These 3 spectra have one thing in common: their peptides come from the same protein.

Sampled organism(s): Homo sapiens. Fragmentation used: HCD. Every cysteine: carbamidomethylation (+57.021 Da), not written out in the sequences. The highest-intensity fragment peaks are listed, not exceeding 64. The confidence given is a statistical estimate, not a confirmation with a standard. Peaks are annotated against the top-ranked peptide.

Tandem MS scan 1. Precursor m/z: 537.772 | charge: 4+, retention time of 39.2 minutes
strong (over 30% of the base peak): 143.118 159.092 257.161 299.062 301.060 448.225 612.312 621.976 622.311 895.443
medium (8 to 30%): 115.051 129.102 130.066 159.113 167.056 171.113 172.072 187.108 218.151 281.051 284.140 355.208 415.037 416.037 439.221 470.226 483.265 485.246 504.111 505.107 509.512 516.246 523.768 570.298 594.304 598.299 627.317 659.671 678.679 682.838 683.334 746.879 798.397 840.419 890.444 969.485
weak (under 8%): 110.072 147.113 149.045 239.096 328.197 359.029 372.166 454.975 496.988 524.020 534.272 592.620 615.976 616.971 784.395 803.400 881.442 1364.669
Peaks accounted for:
147.113: y1 +K
218.151: y2 +A
355.208: y3 +H
483.265: y4 +Q
612.312: y5 +E
798.397: y6 +W
895.443: y7 +P
448.225: y7++
1364.669: y11
682.838: y11++
746.879: y12++ +K
598.299: y14+++ +NW
621.976: y15+++ +A
659.671: y16+++ +L
678.679: y17+++ +G
115.051: b2 +GG
172.072: b3 +G
627.317: b12++
129.102: y1-H2O
594.304: y5-H2O
439.221: y7-H2O++
143.118: internal GL-CO
171.113: internal GL
284.140: internal PW
372.166: internal ANW
470.226: internal PKED
110.072: imm H
159.092: imm W
622.311: y15+++ isotope
683.334: y11++ isotope
Candidate sequences: {"GGGLANWKPKEDPWEQHAK": "high"}

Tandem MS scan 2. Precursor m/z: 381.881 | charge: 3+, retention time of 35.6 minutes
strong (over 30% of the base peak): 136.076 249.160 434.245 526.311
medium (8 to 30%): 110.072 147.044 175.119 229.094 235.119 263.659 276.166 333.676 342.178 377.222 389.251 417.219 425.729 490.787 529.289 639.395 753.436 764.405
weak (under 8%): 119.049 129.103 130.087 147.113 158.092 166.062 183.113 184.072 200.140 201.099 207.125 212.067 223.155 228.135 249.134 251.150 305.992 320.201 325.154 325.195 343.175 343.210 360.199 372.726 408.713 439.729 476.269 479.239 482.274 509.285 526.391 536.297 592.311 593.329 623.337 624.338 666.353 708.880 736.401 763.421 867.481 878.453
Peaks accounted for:
175.119: y1 +R
276.166: y2 +T
389.251: y3 +L
526.311: y4 +H
263.659: y4++
639.395: y5 +I
320.201: y5++
753.436: y6 +N
377.222: y6++
867.481: y7 +N
434.245: y7++
490.787: y8++ +I
158.092: y1-NH3
509.285: y4-NH3
482.274: y8-NH3++
425.729: b7-H2O++
249.160: a2
200.140: internal IN-CO
201.099: internal NN-CO
223.155: internal IH-CO
228.135: internal IN
229.094: internal NN
251.150: internal IH
342.178: internal INN
479.239: internal NNIH
110.072: imm H
136.076: imm Y
Candidate sequences: {"YINNIHLTR": "high"}

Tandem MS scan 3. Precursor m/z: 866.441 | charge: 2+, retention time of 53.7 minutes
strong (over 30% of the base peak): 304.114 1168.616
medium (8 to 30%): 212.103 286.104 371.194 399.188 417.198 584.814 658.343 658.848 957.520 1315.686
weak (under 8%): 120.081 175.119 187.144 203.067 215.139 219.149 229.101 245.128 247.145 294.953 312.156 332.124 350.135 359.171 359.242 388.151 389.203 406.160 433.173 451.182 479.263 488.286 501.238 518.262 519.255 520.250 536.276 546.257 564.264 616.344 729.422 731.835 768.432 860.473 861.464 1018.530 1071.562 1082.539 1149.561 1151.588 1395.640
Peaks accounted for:
175.119: y1 +R
359.242: y3 +AI
488.286: y4 +E
616.344: y5 +Q
729.422: y6 +L
860.473: y7 +M
957.520: y8 +P
479.263: y8++
1071.562: y9 +N
1168.616: y10 +P
584.814: y10++
1315.686: y11 +F
658.343: y11++
203.067: b2 +SD
304.114: b3 +T
417.198: b4 +I
564.264: b5 +F
1151.588: y10-NH3
286.104: b3-H2O
399.188: b4-H2O
546.257: b5-H2O
389.203: a4
536.276: a5
187.144: internal TI-CO
212.103: internal PN
215.139: internal TI
229.101: internal PM
245.128: internal FP
359.171: internal FPN
371.194: internal LQE
120.081: imm F
658.848: y11++ isotope
Candidate sequences: {"SDTIFPNPMLQEAIR": "high"}

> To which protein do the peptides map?
Baculoviral IAP repeat-containing protein 8 (BIRC8, Q96P09).

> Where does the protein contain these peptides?
GGGLANWKPKEDPWEQHAK (43-61), YINNIHLTR (77-85), SDTIFPNPMLQEAIR (106-120).

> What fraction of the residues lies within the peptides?
They account for 43 of the protein's 236 residues (18%).